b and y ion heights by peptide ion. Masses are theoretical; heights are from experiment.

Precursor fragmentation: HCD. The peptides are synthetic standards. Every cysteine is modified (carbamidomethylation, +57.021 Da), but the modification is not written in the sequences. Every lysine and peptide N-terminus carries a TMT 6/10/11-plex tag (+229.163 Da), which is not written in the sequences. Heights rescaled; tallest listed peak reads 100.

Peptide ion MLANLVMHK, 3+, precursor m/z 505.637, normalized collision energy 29
257.171 70 y2++
322.691 48 y3++
361.211 5 b1
372.225 12 y4++
376.276 68 y1
474.295 9 b2
513.335 100 y2
545.332 12 b3
570.317 4 b8++
644.375 87 y3
659.375 84 b4
743.444 14 y4
772.459 69 b5
871.527 31 b6
1002.568 11 b7

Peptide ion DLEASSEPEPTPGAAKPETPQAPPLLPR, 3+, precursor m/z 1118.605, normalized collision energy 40
175.119 13 y1
272.172 28 y2
345.197 95 b1
385.256 8 y3
458.281 39 b2
498.340 2 y4
587.324 100 b3
595.393 10 y5
658.361 52 b4
692.445 51 y6
745.393 46 b5
763.482 14 y7
832.425 34 b6
837.001 4 y13++
872.520 2 y14++
891.541 3 y8
908.038 1 y15++
936.549 2 y16++
961.468 61 b7
985.075 11 y17++
988.594 37 y9
1020.039 3 b16++
1035.599 2 y18++
1058.520 7 b8
1084.125 2 y19++
1089.641 20 y10
1187.563 19 b9
1218.684 4 y11
1315.737 60 y12
1385.663 3 b11
1672.995 3 y13
1744.032 3 y14
1815.069 5 y15
1872.090 2 y16
1969.143 6 y17

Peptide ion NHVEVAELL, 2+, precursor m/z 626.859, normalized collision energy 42
132.102 4 y1
245.186 5 y2
344.213 9 b1
355.195 100 b4++
404.729 29 b5++
440.248 8 b6++
481.272 60 b2
580.340 16 b3
709.383 26 b4
808.451 8 b5
879.489 6 b6
1008.531 3 b7

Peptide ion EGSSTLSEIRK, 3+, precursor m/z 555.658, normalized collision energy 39
266.692 4 y2++
323.234 100 y3++
359.213 16 b1
376.276 44 y1
387.755 2 y4++
416.234 4 b2
431.271 3 y5++
487.813 3 y6++
503.266 8 b3
532.377 2 y2
538.337 4 y7++
581.853 5 y8++
590.298 15 b4
625.369 4 y9++
645.349 10 b10++
645.461 2 y3
653.880 32 y10++
691.346 33 b5
774.503 1 y4
804.430 10 b6
861.536 3 y5
891.462 8 b7
974.620 1 y6
1020.505 14 b8
1133.589 2 b9
1162.699 1 y8
1306.753 1 y10